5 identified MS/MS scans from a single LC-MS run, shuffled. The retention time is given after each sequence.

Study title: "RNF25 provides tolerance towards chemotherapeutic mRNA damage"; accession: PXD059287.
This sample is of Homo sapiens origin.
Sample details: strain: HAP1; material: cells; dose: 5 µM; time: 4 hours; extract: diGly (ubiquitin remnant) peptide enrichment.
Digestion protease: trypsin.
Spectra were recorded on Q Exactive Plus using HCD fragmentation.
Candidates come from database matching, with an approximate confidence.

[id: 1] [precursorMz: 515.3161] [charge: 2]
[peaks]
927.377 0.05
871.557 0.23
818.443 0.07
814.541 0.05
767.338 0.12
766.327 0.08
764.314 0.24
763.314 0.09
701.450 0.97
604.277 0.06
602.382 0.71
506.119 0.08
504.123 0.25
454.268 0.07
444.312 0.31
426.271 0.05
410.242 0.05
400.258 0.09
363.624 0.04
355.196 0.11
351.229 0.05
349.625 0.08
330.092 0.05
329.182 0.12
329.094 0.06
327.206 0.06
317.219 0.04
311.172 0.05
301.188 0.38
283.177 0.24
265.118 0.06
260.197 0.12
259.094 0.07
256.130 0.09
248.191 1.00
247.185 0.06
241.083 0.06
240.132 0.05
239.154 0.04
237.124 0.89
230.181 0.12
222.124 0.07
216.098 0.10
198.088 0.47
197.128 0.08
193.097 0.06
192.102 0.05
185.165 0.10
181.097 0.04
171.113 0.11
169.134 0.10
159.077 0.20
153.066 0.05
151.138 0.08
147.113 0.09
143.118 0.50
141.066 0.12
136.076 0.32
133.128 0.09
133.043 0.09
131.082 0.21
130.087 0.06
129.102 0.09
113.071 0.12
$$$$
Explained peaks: 131.08 = a2, 133.13 = y1-18, 141.07 = b2-18, 143.12 = int(GI-28), 151.14 = y1, 159.08 = b2, 169.13 = int(PV-28), 171.11 = int(GI), 197.13 = int(PV), 198.09 = b3-18, 216.10 = b3, 230.18 = y2-18, 248.19 = y2, 256.13 = int(SAP), 301.19 = a4, 311.17 = b4-18, 329.18 = b4, 351.23 = y7^2+, 355.20 = int(VSAP), 410.24 = b5-18, 444.31 = y4, 602.38 = y6, 701.45 = y7, 814.54 = y8, 871.56 = y9
Candidate: GTGIVSAPVPK(+4.03)
Est. probability: 0.99
Elution time: 39.0 minutes

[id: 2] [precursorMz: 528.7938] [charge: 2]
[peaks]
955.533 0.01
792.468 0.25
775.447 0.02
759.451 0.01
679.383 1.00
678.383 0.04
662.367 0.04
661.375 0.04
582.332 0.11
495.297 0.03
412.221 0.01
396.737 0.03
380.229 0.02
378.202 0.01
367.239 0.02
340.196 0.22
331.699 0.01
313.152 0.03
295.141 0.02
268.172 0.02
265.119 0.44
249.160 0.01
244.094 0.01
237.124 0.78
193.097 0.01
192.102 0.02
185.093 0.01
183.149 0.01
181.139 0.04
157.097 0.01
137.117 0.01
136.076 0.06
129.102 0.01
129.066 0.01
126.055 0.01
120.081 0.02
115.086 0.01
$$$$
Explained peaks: 136.08 = Y immonium, 157.10 = int(PS-28), 181.14 = y1, 185.09 = int(PS), 237.12 = a2, 265.12 = b2, 268.17 = y2, 295.14 = int(PSQ-18), 313.15 = int(PSQ), 340.20 = y6^2+, 367.24 = y3, 378.20 = b3, 396.74 = y7^2+, 412.22 = int(PSQV), 495.30 = y4, 582.33 = y5, 661.38 = y6-18, 679.38 = y6, 775.45 = y7-17, 792.47 = y7, 955.53 = y8
Candidate: TYLPSQVSR(+6.02)
Est. probability: 0.99
Elution time: 35.8 minutes

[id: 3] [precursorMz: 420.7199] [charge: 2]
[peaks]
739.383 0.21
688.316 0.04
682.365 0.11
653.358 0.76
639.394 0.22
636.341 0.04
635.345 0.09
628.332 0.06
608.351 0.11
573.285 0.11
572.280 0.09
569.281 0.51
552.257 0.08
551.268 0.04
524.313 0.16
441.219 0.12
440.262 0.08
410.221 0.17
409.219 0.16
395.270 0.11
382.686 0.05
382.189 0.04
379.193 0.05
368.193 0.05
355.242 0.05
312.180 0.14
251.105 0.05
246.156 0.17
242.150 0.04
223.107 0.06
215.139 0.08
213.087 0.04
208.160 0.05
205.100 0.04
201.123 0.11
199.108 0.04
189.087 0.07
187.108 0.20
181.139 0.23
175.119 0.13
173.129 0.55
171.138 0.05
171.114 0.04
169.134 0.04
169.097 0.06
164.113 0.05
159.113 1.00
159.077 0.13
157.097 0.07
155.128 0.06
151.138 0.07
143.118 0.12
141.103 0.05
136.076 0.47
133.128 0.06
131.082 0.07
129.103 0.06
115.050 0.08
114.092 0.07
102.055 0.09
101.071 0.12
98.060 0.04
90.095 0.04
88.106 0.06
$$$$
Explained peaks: 101.07 = Q immonium, 102.06 = E immonium, 131.08 = a2, 159.08 = b2, 164.11 = y1-17, 181.14 = y1, 312.18 = y2, 441.22 = y3, 551.27 = y4-18, 552.26 = y4-17, 569.28 = y4, 682.37 = y5, 739.38 = y6
Candidate: TGIQEMR(+6.02)
Est. probability: 0.99
Elution time: 25.3 minutes

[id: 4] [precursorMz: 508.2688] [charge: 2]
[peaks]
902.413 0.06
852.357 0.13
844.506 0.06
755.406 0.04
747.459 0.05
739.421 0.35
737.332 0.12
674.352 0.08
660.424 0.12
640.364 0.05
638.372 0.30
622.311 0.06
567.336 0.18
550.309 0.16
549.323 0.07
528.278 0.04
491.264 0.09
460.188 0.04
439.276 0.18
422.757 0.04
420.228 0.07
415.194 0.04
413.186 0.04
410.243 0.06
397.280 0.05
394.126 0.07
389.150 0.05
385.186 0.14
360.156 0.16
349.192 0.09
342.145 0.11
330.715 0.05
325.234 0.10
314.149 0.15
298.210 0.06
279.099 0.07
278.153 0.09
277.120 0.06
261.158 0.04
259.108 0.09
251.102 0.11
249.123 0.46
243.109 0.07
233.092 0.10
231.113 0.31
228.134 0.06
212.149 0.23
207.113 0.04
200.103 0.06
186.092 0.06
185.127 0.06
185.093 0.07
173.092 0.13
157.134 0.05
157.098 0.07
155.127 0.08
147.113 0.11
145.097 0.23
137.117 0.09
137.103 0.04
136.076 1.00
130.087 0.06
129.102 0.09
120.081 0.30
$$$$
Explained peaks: 120.08 = F immonium, 137.12 = y1-18, 155.13 = y1, 212.15 = y2, 249.12 = a2, 259.11 = b2-18, 277.12 = b2, 314.15 = int(AQN), 325.23 = y3, 360.16 = b3-18, 415.19 = int(TAQN), 439.28 = y4, 550.31 = y5-17, 567.34 = y5, 638.37 = y6, 739.42 = y7
Candidate: EFTAQNLGK(+8.01)
Est. probability: 0.99
Elution time: 33.5 minutes

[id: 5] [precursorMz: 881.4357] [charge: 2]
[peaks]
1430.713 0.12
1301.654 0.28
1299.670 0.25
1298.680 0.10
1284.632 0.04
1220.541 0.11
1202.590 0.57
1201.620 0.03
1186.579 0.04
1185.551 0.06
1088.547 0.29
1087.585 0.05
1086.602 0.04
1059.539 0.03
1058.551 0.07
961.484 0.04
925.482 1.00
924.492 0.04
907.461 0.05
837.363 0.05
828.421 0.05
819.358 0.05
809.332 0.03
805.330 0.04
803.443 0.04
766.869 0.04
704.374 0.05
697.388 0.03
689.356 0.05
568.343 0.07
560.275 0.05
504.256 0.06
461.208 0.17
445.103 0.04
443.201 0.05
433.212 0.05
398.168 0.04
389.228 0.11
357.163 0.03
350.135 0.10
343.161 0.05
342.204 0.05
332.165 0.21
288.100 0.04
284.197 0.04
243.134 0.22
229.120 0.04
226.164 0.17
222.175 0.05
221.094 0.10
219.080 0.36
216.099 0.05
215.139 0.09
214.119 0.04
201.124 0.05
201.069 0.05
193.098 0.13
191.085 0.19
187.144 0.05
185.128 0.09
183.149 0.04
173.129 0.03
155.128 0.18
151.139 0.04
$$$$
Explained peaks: 185.13 = y1, 191.09 = a2, 201.07 = b2-18, 201.12 = int(EV-28), 214.12 = int(VN), 215.14 = int(LE-28), 219.08 = b2, 229.12 = int(EV), 243.13 = int(LE), 284.20 = y2, 332.17 = b3, 342.20 = int(LEV), 343.16 = int(EVN), 433.21 = a4, 443.20 = b4-18, 461.21 = b4, 560.28 = b5, 568.34 = y5, 697.39 = y6, 828.42 = y7, 907.46 = y8-18, 925.48 = y8, 1088.55 = y9, 1185.55 = y10-17, 1202.59 = y10, 1284.63 = y11-17, 1301.65 = y11, 1430.71 = y12
Candidate: SMLEVNYPMENGIVR(+10.01)
Est. probability: 0.99
Elution time: 63.0 minutes